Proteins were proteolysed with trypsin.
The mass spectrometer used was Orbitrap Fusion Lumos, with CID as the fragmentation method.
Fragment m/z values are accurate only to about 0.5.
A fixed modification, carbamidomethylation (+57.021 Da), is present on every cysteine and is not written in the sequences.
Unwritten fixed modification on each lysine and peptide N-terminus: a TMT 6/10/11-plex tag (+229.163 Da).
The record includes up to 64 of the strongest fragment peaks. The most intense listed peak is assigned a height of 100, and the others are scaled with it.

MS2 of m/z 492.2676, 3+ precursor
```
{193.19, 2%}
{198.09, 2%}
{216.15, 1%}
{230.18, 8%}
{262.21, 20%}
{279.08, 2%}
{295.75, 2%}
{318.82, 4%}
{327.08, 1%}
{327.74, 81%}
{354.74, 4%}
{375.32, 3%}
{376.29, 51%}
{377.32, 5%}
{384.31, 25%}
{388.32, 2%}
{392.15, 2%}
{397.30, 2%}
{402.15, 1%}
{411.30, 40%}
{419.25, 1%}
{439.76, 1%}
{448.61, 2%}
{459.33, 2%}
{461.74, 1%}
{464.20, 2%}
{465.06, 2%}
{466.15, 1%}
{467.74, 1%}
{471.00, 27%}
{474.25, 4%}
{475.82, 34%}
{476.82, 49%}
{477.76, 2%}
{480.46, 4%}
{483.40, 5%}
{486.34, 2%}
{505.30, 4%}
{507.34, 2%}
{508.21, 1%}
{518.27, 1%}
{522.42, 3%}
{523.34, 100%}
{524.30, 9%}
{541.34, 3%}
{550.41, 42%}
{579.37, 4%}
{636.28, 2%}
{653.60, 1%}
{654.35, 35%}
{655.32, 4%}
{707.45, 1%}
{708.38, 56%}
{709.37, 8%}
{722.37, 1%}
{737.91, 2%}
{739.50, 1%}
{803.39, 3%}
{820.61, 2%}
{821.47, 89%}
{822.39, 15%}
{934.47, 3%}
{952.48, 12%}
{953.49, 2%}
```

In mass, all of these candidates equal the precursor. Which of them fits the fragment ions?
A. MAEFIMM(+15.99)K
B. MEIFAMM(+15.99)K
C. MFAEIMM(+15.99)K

Answer: C (MFAEIMM(+15.99)K).

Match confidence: very strong
Annotated peaks: 376.29 is y1, 523.34 is y2, 262.21 is y2^2, 654.35 is y3, 327.74 is y3^2, 384.31 is y4^2, 579.37 is b3, 708.38 is b4, 354.74 is b4^2, 821.47 is b5, 411.30 is b5^2, 952.48 is b6, 476.82 is b6^2, 550.41 is b7^2, 505.30 is y2-18, 803.39 is b5-18, 934.47 is b6-18, 541.34 is b7-18^2, 377.32 is y1 isotope, 524.30 is y2 isotope, 655.32 is y3 isotope, 709.37 is b4 isotope, 822.39 is b5 isotope, 953.49 is b6 isotope